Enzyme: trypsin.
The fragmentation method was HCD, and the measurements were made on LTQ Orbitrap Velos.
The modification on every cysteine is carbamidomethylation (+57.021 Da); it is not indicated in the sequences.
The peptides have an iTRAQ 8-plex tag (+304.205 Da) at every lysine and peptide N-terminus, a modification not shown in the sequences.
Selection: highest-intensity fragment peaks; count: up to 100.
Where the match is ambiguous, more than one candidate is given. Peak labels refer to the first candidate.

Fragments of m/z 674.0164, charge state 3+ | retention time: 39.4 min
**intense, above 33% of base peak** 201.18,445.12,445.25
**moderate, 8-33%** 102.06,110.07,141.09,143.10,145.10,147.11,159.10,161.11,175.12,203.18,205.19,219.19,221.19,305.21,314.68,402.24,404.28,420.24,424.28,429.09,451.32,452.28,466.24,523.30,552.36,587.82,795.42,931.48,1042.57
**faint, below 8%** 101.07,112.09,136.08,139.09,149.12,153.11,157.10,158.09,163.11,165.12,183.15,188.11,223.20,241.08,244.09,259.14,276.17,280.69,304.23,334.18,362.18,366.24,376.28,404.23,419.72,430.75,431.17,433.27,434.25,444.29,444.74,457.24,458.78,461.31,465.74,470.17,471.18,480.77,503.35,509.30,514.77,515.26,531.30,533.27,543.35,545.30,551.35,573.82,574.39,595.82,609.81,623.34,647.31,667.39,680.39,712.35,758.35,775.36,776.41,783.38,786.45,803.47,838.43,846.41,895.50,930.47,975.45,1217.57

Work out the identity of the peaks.
imm Q (101.07), imm E (102.06), imm R-NH3 (112.09), y1-NH3 (158.09), y1 (175.12), y2-NH3 (259.14), y2 (276.17), b2++ (280.69), tag ion (305.21), a1 (376.28), b4++ (402.24), y3 (404.23), b1 (404.28), b5++ (458.78), y4-H2O (515.26), b6++ (523.30), y4 (533.27), b2-NH3 (543.35), b7++ (587.82), b8++ (623.34), y5 (647.31), y6-NH3 (758.35), y6 (775.36), b4-NH3 (786.45), b4 (803.47), y7 (846.41), y8 (975.45), y10 (1217.57)

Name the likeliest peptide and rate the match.
VRQDLEEAQNEQTR [very strong]